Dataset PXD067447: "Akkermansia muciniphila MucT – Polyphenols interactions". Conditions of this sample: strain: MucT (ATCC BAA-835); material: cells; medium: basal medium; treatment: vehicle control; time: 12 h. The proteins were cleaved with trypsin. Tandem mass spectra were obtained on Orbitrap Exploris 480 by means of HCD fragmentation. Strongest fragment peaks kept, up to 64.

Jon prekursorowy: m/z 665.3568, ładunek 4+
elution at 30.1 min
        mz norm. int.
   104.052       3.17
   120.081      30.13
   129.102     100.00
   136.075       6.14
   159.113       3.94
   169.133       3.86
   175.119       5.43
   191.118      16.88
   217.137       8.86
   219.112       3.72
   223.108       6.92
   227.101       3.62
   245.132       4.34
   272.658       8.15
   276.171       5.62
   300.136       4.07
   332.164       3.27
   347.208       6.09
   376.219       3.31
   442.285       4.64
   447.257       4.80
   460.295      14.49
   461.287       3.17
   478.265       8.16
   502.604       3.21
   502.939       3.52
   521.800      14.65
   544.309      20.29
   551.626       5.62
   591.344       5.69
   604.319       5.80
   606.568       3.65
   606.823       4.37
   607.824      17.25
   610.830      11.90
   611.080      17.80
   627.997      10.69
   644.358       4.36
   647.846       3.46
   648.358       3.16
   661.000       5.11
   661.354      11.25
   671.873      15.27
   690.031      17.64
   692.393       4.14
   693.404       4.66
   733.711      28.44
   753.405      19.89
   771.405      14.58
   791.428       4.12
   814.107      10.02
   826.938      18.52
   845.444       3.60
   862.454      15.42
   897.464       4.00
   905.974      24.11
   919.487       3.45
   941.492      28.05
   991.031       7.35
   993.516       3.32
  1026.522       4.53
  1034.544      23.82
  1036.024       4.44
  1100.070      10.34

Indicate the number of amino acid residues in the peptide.
It contains 23 residues.

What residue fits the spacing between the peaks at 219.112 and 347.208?
A gap of 128.096 fits lysine (K), residue mass 128.095.

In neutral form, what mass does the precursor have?
Take the m/z, subtract 1.00728, multiply what remains by 4, and you get 2657.398 Da.

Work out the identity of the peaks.
104.05 (M immonium), 120.08 (F immonium), 136.08 (Y immonium), 175.12 (y1), 191.12 (a2), 217.14 (IM-CO internal), 219.11 (b2), 245.13 (IM internal), 276.17 (FK internal), 332.16 (IMS internal), 347.21 (b3), 442.29 (b4-H2O), 460.30 (b4), 502.60 (y12+++), 502.94 (y12+++ iso1), 521.80 (y8++), 551.63 (y13+++), 604.32 (y15+++), 607.82 (y10++), 610.83 (y21++++), 611.08 (y21++++ iso1), 628.00 (y16+++), 644.36 (y5), 671.87 (y11++), 690.03 (y18+++), 733.71 (y19+++), 753.41 (y12++), 771.41 (y20+++), 814.11 (y21+++), 826.94 (y13++), 862.45 (y14++), 897.46 (y7-NH3), 905.97 (y15++), 941.49 (y16++), 991.03 (y17++), 1034.54 (y18++), 1100.07 (y19++)

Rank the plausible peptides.
AFKIMSVASAFYKGDKNRPMLQR
Probability: 99%
Not ruled out: none found
Apparently also in the isolation window: SYKVLTPEEAASLIKHGHHIGLSGFTPAGTAK/5 at m/z 664.36, with 376.22 (y4), 447.26 (y5), 478.27 (b4), 544.31 (y6)